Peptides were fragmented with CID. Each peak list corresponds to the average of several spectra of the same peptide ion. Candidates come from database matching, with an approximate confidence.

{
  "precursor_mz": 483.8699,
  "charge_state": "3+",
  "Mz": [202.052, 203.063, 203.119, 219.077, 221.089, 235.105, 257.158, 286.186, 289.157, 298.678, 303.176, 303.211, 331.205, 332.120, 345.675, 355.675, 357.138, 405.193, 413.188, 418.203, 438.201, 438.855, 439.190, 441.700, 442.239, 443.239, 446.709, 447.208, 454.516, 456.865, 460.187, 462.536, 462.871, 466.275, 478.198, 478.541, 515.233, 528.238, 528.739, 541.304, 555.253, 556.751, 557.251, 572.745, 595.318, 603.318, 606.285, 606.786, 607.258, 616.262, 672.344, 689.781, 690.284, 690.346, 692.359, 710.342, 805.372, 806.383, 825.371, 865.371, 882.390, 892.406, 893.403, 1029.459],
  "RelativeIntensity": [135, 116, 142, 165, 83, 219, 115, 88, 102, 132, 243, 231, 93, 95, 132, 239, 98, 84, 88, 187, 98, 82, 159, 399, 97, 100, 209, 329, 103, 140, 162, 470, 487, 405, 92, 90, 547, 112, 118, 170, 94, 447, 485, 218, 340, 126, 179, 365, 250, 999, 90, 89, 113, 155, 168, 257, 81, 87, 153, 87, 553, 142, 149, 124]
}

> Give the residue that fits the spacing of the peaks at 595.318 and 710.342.
The separation is 115.024, consistent with aspartate (D) at residue mass 115.027.

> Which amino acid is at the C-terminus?
Arginine (R).

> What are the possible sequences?
AM(ox)SDFGDDEYKR
Match probability: 0.99

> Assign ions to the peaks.
203.063: int SD; 219.077: b2; 286.186: y2-NH3; 289.157: y4-H2O^2+; 303.211: y2; 355.675: y5^2+; 357.138: b4-CH4SO; 413.188: y6^2+; 441.700: y7^2+; 460.187: y11^3+; 462.536: prec-CH4SO^3+; 462.871: prec-CH4SO^3+ isotope; 466.275: y3; 515.233: y8^2+; 572.745: y9^2+; 595.318: y4; 607.258: y10-H2O^2+; 616.262: y10^2+; 689.781: y11^2+; 690.284: y11^2+ isotope; 710.342: y5; 825.371: y6; 865.371: y7-NH3; 882.390: y7; 1029.459: y8